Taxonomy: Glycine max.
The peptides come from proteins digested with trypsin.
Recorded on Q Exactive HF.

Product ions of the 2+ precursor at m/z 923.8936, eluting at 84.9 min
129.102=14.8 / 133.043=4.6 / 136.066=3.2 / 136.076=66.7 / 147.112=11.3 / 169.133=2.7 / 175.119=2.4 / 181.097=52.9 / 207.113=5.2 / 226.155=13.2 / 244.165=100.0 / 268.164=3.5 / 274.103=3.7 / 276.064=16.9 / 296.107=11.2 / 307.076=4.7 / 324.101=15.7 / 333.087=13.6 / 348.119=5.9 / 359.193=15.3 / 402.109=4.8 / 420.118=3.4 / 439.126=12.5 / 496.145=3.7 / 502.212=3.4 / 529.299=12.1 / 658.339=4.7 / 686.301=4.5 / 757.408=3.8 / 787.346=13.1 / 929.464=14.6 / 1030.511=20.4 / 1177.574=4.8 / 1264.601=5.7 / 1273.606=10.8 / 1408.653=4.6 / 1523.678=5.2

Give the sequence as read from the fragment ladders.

Precursor at m/z 923.8936 and 2+, hence neutral mass 1845.773 Da.

From the C-terminus, the y series, with water plus one proton (19.018) as its origin:
y1 147.112: +128.094 = K
y2 244.165: +97.053 = P
y3 359.193: +115.028 = D
y5 529.299: +170.106 = a gap, perhaps A + V, or G + L/I
y6 658.339: +129.040 = E
y7 757.408: +99.069 = V
y9 929.464: +172.056 = a gap, perhaps D + G
y10 1030.511: +101.047 = T
y11 1177.574: +147.063 = F
y12 1264.601: +87.027 = S
y14 1408.653: +144.052 = a gap, perhaps G + S
y15 1523.678: +115.025 = D
Between the last y ion and the whole peptide (MH+): 323.10 = a gap, perhaps C(+57.02) + Y

b ions, from the N-terminus, starting at a proton (1.007):
b2 324.101: +323.094 = a gap, perhaps C(+57.02) + Y
b3 439.126: +115.025 = D
b4 496.145: +57.019 = G

The complement of y 1264.601 lies 87.04 from b 496.145: S

So far the sequence reads <gap 323.094>DGSSFT<gap 172.056>VE<gap 170.106>DPK, with masses in place of the unread parts.

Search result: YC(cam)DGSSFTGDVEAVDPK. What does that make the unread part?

The gap of 323.094 is YC(cam), calculated 323.094.
The gap of 172.056 is GD, calculated 172.048.
The gap of 170.106 is AV, calculated 170.106.
The peptide's calculated mass is 1845.773 Da.

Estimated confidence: firm
Interpreted peaks: y2 244.17 | immonium Y 136.08 | y10 1030.51 | int(C(cam)D) 276.06 | b2 324.10 | y3 359.19 | y1-18 129.10 | y9 929.46 | int(C(cam)DG) 333.09 | y2-18 226.16 | b3 439.13 | y5 529.30 | y1 147.11 | a2 296.11 | y12 1264.60 | y15 1523.68 | y11 1177.57 | y6 658.34 | immonium C(cam) 133.04 | y14 1408.65 | y7 757.41 | int(TGD) 274.10 | b4 496.15 | int(C(cam)DGS) 420.12